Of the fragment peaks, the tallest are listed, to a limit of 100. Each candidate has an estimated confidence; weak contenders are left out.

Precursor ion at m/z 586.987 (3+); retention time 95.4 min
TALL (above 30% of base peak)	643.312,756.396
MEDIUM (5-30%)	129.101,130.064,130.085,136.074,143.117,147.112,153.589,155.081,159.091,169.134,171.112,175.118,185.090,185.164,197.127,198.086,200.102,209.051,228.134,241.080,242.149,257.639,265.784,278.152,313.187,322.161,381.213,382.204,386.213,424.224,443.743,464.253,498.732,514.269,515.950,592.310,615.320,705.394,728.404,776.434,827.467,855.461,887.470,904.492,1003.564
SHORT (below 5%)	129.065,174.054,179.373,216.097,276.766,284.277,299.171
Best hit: RSAAQELVQAIQSVMK [99%]
Modifications: none | Chemical formula: C74H131N23O24S | Matched intensity: 76% | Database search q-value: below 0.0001 | Taxon: Nitrospira moscoviensis | Neutral mass: 1757.939 Da | Stretches of unproven order: R1-A4, S13-V14
What each peak is:
b6 643.312
b7 756.396
b5 514.269
y6 705.394
y7 776.434
y4 464.253
a6 615.320
y2 278.152
b4 386.213
y8 904.492
a7 728.404
a8 827.467
y1 147.112
b8 855.461
y8-NH3 887.470
y1-NH3 130.085
y5 592.310
IQ internal 242.149
b6++ 322.161
y1-H2O 129.101
b5++ 257.639
VQ internal 228.134
QAI internal 313.187
y8-H2O++ 443.743
AQ internal 200.102
y9 1003.564
QS-H2O internal 198.086
VQA internal 299.171
QS internal 216.097

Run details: Sample origin: Nitrospira moscoviensis. Proteins were cut into peptides with trypsin. Measurements were performed with Q Exactive as the instrument.